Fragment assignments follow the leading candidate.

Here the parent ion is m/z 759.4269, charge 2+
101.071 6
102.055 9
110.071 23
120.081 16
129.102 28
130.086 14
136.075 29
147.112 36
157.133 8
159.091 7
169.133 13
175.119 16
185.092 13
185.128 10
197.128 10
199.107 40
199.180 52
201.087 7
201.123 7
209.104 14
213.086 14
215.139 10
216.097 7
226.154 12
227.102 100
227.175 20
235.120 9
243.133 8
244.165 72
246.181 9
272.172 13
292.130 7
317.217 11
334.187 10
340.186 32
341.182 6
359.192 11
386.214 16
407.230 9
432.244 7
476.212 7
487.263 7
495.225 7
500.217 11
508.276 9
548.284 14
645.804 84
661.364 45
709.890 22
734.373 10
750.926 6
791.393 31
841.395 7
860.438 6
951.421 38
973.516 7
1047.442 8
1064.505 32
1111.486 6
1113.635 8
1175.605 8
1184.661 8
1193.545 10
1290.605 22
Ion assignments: 147.11 = y1 +K, 246.18 = y2 +V, 317.22 = y3 +A, 432.24 = y4 +D, 1113.64 = y11, 1184.66 = y12 +A, 661.36 = y13^2 +H, 709.89 = y14^2 +P, 197.13 = b2 +VP, 334.19 = b3 +H, 860.44 = b9, 973.52 = b10 +L, 487.26 = b10^2, 129.10 = y1-H2O, 130.09 = y1-NH3, 169.13 = a2, 101.07 = immonium Q, 110.07 = immonium H
Best candidate: VPHANQAAALIDAVK [99%]
Chemical formula: C67H112N20O20
Precursor mass error: +2.0 ppm
Share of listed intensity explained: 23%
Backbone bonds with an ion: 10 of 14
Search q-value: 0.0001
Another precursor seems to contribute: ILPEIC[+57.0215]GPETYPK (2+, m/z 758.89): 227.18 = b2, 244.17 = y2, 407.23 = y3, 508.28 = y4, 734.37 = y6, 791.39 = y7, 951.42 = y8, 1064.51 = y9, 1193.55 = y10, 1290.61 = y11

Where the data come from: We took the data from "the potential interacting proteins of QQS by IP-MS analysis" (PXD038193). Sample from Arabidopsis thaliana. enzyme=trypsin. MS/MS on LTQ, fragmentation by HCD.